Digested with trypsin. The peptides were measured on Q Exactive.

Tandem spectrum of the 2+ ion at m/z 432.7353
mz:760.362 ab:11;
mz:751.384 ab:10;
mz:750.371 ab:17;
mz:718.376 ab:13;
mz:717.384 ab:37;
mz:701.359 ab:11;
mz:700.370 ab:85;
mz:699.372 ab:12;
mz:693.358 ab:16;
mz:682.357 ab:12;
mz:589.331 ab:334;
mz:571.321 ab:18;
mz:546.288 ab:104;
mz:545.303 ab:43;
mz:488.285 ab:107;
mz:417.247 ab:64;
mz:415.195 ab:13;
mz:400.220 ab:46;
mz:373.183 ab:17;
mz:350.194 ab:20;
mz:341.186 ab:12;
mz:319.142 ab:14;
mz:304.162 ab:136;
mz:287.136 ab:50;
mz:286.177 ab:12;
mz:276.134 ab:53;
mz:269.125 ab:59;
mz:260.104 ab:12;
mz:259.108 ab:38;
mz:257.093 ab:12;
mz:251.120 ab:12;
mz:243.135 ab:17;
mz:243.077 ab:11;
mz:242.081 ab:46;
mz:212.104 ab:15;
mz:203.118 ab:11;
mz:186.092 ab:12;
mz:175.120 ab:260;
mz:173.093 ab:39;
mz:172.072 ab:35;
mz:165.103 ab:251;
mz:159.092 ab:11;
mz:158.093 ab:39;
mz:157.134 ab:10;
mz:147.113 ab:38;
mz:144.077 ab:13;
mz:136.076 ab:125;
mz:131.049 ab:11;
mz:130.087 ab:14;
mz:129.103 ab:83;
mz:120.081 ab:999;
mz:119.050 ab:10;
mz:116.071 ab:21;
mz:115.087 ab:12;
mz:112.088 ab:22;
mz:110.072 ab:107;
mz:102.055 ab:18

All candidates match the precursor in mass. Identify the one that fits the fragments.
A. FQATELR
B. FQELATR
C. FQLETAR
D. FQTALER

Candidate D: FQTALER.

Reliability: 0.90
Peak labels:
102.055  imm E
112.088  imm R-17
120.081  imm F
158.093  y_1-17
173.093  int(TA)
175.120  y_1
243.135  int(LE)
259.108  b_2-17
276.134  b_2
286.177  int(TAL)
287.136  y_2-17
304.162  y_2
350.194  y_6-18^2+
400.220  y_3-17
417.247  y_3
488.285  y_4
571.321  y_5-18
589.331  y_5
699.372  y_6-18
700.370  y_6-17
717.384  y_6